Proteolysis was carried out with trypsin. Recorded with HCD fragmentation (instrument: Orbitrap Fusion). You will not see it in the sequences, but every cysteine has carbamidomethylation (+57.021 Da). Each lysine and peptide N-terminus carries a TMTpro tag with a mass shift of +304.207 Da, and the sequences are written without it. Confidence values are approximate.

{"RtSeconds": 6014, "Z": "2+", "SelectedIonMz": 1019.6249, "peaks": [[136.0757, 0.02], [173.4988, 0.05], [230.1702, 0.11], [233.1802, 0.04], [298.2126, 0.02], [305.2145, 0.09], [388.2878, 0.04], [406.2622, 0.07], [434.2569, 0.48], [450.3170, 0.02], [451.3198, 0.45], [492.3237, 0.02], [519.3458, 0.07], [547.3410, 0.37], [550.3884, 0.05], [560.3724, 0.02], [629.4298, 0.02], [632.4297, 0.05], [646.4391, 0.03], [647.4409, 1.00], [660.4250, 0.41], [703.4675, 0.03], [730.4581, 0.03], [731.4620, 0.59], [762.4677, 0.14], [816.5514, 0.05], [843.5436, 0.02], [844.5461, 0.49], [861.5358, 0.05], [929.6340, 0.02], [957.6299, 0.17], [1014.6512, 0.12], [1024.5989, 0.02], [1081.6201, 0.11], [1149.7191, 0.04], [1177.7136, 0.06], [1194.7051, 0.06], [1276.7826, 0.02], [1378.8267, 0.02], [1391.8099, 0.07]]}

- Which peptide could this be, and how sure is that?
  1) EILALIGYVDPVK	99%

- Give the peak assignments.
  451.3198 is y1, 550.3884 is y2, 647.4409 is y3, 762.4677 is y4, 861.5358 is y5, 1024.5989 is y6, 1081.6201 is y7, 1194.7051 is y8, 1378.8267 is y10, 434.2569 is b1, 547.3410 is b2, 660.4250 is b3, 731.4620 is b4, 844.5461 is b5, 957.6299 is b6, 1014.6512 is b7, 1177.7136 is b8, 1276.7826 is b9, 1391.8099 is b10, 629.4298 is y3-H2O, 406.2622 is a1, 519.3458 is a2, 632.4297 is a3, 703.4675 is a4, 816.5514 is a5, 929.6340 is a6, 1149.7191 is a8, 298.2126 is internal ILA, 136.0757 is immonium Y, 305.2145 is cleaved tag

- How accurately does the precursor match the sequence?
  The calculated m/z equals 1019.6258; accordingly, the error equals -0.9 ppm.